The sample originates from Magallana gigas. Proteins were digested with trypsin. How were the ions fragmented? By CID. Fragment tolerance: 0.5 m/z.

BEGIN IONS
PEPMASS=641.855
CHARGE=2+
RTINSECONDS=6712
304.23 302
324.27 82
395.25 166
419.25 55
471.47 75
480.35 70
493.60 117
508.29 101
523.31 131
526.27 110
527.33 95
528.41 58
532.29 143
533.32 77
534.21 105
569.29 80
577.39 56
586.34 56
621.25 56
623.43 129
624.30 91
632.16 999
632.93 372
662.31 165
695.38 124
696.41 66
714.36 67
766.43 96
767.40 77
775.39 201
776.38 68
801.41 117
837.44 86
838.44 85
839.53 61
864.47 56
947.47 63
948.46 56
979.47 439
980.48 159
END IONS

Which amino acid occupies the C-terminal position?
Residue: arginine (R).

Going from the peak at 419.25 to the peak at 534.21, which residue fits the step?
The observed gap, 114.96, agrees with the residue mass of aspartate (D), 115.03.

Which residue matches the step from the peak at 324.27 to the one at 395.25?
The gap is 70.98, which matches alanine (A), residue mass 71.04.

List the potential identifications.
[Gln->pyro-Glu]-QLVALLKDDER
Match confidence: near certain, 99%

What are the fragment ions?
y2 at 304.23; b3 at 324.27; b4 at 395.25; y3 at 419.25; b5 at 508.29; y4 at 534.21; y10-H2O^2 at 577.39; y10^2 at 586.34; b6 at 621.25; y5 at 662.31; y6 at 775.39; y6 iso1 at 776.38; b8 at 864.47; b9 at 979.47; b9 iso1 at 980.48

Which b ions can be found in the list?
b3, b4, b5, b6, b8 and b9.